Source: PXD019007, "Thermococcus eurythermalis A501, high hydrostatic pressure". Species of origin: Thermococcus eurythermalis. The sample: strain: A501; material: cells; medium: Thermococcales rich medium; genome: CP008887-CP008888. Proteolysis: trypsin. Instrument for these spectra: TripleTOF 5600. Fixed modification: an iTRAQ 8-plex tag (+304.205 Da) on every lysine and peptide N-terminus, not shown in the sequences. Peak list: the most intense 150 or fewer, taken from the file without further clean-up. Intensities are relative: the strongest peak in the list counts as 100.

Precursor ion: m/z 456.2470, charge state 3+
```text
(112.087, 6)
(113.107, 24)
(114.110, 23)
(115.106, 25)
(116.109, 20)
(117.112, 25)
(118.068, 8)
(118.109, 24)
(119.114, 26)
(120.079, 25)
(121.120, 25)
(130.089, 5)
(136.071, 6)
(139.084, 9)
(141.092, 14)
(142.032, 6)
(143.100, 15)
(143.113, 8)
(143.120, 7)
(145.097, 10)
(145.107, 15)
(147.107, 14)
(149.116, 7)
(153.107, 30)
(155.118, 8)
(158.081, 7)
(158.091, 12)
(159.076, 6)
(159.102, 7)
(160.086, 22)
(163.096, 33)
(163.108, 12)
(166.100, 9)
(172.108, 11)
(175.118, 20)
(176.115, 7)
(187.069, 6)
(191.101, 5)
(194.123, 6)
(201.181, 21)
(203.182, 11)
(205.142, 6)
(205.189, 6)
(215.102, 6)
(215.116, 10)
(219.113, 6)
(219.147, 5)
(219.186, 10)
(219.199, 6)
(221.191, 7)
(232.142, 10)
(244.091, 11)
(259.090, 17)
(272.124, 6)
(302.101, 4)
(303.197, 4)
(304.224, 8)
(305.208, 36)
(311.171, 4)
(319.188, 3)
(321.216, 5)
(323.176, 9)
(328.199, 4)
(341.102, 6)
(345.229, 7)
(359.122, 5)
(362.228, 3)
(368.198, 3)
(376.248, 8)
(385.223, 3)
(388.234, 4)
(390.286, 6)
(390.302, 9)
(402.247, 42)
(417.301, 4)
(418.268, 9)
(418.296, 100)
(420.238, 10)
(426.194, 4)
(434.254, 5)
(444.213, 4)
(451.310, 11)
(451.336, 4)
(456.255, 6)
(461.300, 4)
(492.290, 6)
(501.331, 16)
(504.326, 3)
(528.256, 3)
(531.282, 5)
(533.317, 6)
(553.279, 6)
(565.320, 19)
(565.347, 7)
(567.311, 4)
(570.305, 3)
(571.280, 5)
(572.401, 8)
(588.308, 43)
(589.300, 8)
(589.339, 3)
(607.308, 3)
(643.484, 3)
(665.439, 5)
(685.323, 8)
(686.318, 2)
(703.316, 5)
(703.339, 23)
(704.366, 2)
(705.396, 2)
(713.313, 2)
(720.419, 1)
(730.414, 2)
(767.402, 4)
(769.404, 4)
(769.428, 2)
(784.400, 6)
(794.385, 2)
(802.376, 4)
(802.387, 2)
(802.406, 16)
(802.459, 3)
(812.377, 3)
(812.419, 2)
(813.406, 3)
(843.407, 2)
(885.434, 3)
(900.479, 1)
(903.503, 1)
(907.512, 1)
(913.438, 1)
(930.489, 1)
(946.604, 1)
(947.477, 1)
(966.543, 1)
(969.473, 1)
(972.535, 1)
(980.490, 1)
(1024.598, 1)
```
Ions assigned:
175.118	y1 +R
232.142	y2 +G
345.229	y3 +I
402.247	y4 +G
531.282	y5 +E
588.308	y6 +G
703.339	y7 +D
802.406	y8 +V
418.296	b1 +I
158.091	y1-NH3
215.116	y2-NH3
328.199	y3-NH3
385.223	y4-NH3
570.305	y6-H2O
571.280	y6-NH3
685.323	y7-H2O
686.318	y7-NH3
784.400	y8-H2O
501.331	b2-CH4SO
947.477	b6-H2O
390.302	a1
244.091	GEG internal
272.124	VDG internal
302.101	DGE internal
359.122	DGEG internal
112.087	immonium R-NH3
113.107	reporter
114.110	reporter
115.106	reporter
116.109	reporter
117.112	reporter
118.109	reporter
119.114	reporter
121.120	reporter
Possible sequences:
- IM[Oxidation]VDGEGIGR (99%)
Modified residues: oxidation on M2 | Chemical formula: C50[13C]7H99N16[15N]O19S | Calculated mass: 1365.7229 Da | Intensity explained: 44% | Backbone bonds with an ion: 9 of 9 | Organism: Thermococcus eurythermalis | Precursor neutral mass: 1365.719 Da | Order not shown by the fragments: none